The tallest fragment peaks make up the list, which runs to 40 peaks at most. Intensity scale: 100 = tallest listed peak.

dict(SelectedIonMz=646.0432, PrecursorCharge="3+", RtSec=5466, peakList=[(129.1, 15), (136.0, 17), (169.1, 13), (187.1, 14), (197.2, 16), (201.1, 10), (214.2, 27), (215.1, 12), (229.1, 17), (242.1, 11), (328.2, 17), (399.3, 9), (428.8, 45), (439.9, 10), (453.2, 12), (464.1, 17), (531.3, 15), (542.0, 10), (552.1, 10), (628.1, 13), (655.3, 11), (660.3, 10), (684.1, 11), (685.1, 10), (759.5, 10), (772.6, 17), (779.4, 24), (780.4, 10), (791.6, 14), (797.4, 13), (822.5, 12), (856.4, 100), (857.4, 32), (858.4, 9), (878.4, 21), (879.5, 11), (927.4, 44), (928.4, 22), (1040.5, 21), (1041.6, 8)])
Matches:
1. QILDVLDVIAPVEVREK (tentative)
2. QILDVIDVIAPVEVREK (tentative)
Mass alone cannot separate the I and L versions.
Precursor neutral mass: 1935.108 Da
Peaks accounted for (best match):
mz,ion
531.3,y(4)
660.3,y(5)
759.5,y(6)
856.4,y(7)
428.8,y(7)^2
927.4,y(8)
464.1,y(8)^2
1040.5,y(9)
628.1,y(11)^2
791.6,y(14)^2
242.1,b(2)
797.4,b(7)
399.3,b(7)^2
129.1,y(1)-H2O
453.2,b(4)-NH3
779.4,b(7)-H2O
878.4,b(8)-H2O
439.9,b(8)-H2O^2
822.5,b(15)-NH3^2 or b(15)-H2O^2
857.4,y(7) 13C
879.5,b(8)-H2O 13C
928.4,y(8) 13C
1041.6,y(9) 13C

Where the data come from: Digestion was done with trypsin. Spectra were acquired by HCD fragmentation; the instrument was Orbitrap Fusion. Expect fragment mass errors of up to 0.5 m/z.